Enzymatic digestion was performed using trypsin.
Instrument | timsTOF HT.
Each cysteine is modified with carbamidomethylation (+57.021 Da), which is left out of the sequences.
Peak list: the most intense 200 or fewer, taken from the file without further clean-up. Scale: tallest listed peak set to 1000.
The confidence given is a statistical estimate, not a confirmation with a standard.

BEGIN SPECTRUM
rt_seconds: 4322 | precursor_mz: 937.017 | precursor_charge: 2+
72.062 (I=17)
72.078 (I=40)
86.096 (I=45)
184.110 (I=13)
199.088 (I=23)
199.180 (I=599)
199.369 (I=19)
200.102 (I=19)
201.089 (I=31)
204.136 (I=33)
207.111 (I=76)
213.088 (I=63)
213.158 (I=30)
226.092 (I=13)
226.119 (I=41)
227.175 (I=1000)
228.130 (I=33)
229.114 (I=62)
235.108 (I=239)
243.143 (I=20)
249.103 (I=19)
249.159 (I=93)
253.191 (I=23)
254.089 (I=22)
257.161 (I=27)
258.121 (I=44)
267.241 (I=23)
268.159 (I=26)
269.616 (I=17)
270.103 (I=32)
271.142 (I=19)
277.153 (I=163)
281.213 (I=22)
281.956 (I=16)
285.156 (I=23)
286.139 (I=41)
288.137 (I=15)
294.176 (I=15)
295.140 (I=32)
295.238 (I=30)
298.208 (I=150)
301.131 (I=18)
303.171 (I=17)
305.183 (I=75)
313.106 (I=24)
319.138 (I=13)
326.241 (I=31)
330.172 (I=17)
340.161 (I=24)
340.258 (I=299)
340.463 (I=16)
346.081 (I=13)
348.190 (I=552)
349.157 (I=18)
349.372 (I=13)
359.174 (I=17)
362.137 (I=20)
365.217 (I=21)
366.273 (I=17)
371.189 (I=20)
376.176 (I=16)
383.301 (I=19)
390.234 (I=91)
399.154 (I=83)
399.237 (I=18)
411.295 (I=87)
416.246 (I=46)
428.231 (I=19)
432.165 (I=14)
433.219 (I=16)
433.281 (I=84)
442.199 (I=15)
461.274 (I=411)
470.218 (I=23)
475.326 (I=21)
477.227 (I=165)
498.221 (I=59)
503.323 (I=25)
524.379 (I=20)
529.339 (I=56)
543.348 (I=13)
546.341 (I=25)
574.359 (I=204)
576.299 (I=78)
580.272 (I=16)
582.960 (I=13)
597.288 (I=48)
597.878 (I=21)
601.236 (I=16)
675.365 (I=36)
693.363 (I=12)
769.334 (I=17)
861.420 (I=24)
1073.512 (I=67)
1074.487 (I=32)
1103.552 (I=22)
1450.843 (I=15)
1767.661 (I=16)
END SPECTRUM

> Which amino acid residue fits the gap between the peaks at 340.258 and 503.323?
The peaks are 163.065 apart, matching tyrosine (Y) with residue mass 163.063.

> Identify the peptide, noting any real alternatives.
LLIYAILPDGEVVGDSAK
Confidence: high, 99%
Alternatives: none in contention

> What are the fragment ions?
y3 305.183, y5 477.227, y6 576.299, y7 675.365, y9 861.420, y11 1073.512, b2 227.175, b3 340.258, b4 503.323, b5 574.359, a2 199.180, a4 475.326, internal-YA-CO 207.111, internal-PD 213.088, internal-YA 235.108, internal-IY-CO 249.159, internal-IY 277.153, internal-GEV 286.139, internal-IYA 348.190, internal-VVGD 371.189, internal-LIYA 461.274, internal-PDGEV 498.221, internal-PDGEVV 597.288, V immonium 72.078, L/I immonium 86.096

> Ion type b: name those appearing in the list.
b2, b3, b4 and b5.

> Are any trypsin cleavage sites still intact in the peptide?
No missed cleavages.

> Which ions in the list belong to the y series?
y3, y5, y6, y7, y9 and y11.